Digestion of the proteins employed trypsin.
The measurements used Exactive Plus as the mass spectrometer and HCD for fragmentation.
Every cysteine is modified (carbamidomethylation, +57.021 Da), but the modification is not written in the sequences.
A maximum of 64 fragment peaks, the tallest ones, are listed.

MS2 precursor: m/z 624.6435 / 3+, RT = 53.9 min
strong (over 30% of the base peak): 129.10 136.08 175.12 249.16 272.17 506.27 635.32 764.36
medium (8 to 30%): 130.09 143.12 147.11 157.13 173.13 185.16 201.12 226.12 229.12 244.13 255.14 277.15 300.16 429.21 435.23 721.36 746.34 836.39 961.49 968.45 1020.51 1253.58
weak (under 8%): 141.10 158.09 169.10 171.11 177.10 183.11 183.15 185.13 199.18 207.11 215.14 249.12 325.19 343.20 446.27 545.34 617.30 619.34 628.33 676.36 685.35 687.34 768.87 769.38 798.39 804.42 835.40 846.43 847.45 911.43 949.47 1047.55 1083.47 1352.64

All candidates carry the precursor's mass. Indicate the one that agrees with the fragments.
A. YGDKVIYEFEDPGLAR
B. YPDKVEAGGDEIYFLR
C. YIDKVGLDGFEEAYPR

Best fit: C

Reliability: 0.99
Marked peaks:
imm(Y) 136.08
a2 249.16
y5 635.32
y4 506.27
y2 272.17
y6 764.36
y1 175.12
y3 435.23
int(ID-CO) 201.12
int(ID) 229.12
y8 968.45
y11 1253.58
y2-NH3 255.14
int(DK) 244.13
b9 961.49
y6-H2O 746.34
int(GL-CO) 143.12
b2 277.15
y9 1083.47
y14++ 798.39
int(GL) 171.11
int(DKV) 343.20
y12 1352.64
y5-H2O 617.30
y1-NH3 158.09
b5 619.34